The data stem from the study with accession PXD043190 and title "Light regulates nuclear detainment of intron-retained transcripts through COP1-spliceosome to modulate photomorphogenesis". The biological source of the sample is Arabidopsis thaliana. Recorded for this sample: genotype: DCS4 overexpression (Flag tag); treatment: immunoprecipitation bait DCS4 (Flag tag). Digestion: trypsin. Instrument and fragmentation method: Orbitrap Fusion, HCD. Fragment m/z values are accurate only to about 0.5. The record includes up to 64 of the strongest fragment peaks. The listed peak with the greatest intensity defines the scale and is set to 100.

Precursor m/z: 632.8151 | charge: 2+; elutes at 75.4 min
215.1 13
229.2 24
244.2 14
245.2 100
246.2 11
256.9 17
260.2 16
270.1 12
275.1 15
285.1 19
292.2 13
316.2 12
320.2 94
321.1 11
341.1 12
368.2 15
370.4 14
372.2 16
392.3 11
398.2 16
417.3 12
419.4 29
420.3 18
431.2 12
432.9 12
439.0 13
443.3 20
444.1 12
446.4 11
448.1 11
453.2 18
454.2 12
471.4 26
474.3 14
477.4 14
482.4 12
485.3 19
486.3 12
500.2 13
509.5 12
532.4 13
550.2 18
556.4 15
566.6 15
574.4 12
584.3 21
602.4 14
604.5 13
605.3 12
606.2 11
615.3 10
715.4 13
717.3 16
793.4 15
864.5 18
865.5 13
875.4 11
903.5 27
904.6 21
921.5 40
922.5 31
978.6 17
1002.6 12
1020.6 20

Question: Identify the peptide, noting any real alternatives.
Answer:
1. DGFVMGEGAGVLL, 0.98

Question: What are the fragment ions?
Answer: 245.2 y2, 292.2 a3, 320.2 b3, 419.4 b4, 532.4 b5-H2O, 550.2 b5, 715.4 y8, 793.4 b8, 864.5 b9, 903.5 b10-H2O, 921.5 b10, 1002.6 b11-H2O, 1020.6 b11

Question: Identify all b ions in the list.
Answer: b3, b4, b5, b8, b9, b10 and b11.

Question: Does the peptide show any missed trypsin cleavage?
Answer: No.